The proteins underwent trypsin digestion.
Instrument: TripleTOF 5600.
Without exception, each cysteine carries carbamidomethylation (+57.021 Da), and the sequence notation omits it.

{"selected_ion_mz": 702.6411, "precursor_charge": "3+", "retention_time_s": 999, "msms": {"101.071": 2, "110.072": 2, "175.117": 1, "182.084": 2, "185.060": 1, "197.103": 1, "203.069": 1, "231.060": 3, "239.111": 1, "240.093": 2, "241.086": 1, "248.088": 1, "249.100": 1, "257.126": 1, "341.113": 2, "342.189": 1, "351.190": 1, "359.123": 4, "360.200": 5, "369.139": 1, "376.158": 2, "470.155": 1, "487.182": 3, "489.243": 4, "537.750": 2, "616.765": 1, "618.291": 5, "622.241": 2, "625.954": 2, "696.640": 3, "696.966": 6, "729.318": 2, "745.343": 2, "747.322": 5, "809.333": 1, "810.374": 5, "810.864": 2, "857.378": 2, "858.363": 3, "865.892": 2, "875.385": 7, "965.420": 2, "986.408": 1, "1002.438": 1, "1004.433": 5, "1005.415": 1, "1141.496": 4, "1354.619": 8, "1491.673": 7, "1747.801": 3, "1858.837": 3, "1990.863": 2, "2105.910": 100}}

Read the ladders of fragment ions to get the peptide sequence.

The precursor's neutral mass is 2104.901 Da, given m/z 702.6411 and charge 3+.

y fragments, read from the C-terminus, starting with one water and one proton (19.018):
y1 175.117: +156.099 = R
y3 360.200: +185.083 = possibly A + N, or G + Q (order not shown)
y4 489.243: +129.043 = E
y5 618.291: +129.048 = E
y6 747.322: +129.031 = E
y7 875.385: +128.063 = Q
y8 1004.433: +129.048 = E
y9 1141.496: +137.063 = H
y11 1354.619: +213.123 = possibly G + R, or N + V (order not shown)
y12 1491.673: +137.054 = H
y14 1747.801: +256.128 = perhaps Q + Q
The last y ion falls 358.11 short of MH+, which corresponds to a gap of unknown composition

The b ladder begins at 1.007 (a proton) and is read from the N-terminus:
b2 231.060: +230.053 = perhaps D + D
b3 359.123: +128.063 = Q
b4 487.182: +128.059 = Q
b? 809.333: +322.151 = a gap of unknown composition
b? 965.420: +156.087 = R

Across the two ladders, b 487.182 to the complement of y 1491.673: 128.06 = Q
Across the two ladders, b 809.333 to the complement of y 1354.619: 57.04 = G

These steps get as far as <gap 230.053>QQQHGRHEQEEE<gap 185.083>R, leaving the gaps open.

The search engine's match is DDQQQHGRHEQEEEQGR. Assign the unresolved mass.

- DD: calculated 230.054, observed 230.053
- QG: calculated 185.080, observed 185.083
Calculated mass 2104.891 Da; observed 2104.901 Da.

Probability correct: 90%
Assignments: 101.07 is imm. Q, 110.07 is imm. H, 175.12 is y1, 203.07 is a2, 231.06 is b2, 257.13 is int(QQ), 341.11 is b3-H2O, 342.19 is y3-H2O, 351.19 is int(HGR), 359.12 is b3, 360.20 is y3, 470.16 is b4-NH3, 487.18 is b4, 489.24 is y4, 618.29 is y5, 625.95 is y15 3+, 696.64 is p-H2O 3+, 696.97 is p-NH3 3+, 729.32 is y6-H2O, 747.32 is y6, 809.33 is b7, 810.37 is y13 2+, 857.38 is y7-H2O, 858.36 is y7-NH3, 865.89 is y14-NH3 2+, 875.39 is y7, 965.42 is b8, 986.41 is y8-H2O, 1004.43 is y8, 1141.50 is y9, 1354.62 is y11, 1491.67 is y12, 1747.80 is y14, 1858.84 is y15-NH3, 1990.86 is y16, 2105.91 is p